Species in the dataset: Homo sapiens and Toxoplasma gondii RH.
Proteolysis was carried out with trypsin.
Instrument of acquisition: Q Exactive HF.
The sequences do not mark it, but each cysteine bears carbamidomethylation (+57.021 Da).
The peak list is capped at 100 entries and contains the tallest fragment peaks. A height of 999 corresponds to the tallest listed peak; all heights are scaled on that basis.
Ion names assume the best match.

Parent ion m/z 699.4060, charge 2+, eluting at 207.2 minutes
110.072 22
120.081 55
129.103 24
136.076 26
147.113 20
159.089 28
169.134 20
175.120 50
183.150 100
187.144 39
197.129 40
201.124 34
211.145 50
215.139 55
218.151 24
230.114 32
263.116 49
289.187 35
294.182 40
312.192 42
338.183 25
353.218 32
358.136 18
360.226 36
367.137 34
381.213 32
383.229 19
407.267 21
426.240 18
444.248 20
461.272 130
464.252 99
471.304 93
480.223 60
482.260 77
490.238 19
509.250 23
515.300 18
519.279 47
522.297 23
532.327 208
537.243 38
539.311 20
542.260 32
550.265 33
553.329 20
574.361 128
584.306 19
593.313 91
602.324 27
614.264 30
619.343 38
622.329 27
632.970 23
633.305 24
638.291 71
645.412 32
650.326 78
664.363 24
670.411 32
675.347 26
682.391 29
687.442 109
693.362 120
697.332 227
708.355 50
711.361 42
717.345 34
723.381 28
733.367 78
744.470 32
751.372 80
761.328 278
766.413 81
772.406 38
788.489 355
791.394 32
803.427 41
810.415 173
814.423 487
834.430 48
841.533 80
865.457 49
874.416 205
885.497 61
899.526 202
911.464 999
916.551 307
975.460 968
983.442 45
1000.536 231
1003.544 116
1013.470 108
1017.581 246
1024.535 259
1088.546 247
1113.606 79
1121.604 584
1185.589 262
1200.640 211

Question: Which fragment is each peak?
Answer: 147.113 y_1 +K, 218.151 y_2 +A, 289.187 y_3 +A, 360.226 y_4 +A, 461.272 y_5 +T, 574.361 y_6 +L, 687.442 y_7 +L, 788.489 y_8 +T, 916.551 y_9 +Q, 1017.581 y_10 +T, 381.213 b_4, 482.260 b_5 +T, 711.361 b_7 +QT, 129.103 y_1-H2O, 201.124 y_2-NH3, 444.248 y_5-NH3, 670.411 y_7-NH3, 899.526 y_9-NH3, 464.252 b_5-H2O, 693.362 b_7-H2O, 353.218 a_4

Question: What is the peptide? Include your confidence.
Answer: [Gln->pyro-Glu]-QGVLTQTLLTAAAK
How sure: 0.99
Probably co-isolated: LTPITIFM[Oxidation]EYR, charge 2, m/z 700.37; its peaks: 175.120 y_1, 215.139 b_2, 312.192 b_3, 338.183 y_2, 614.264 y_4, 761.328 y_5, 874.416 y_6, 975.460 y_7, 1088.546 y_8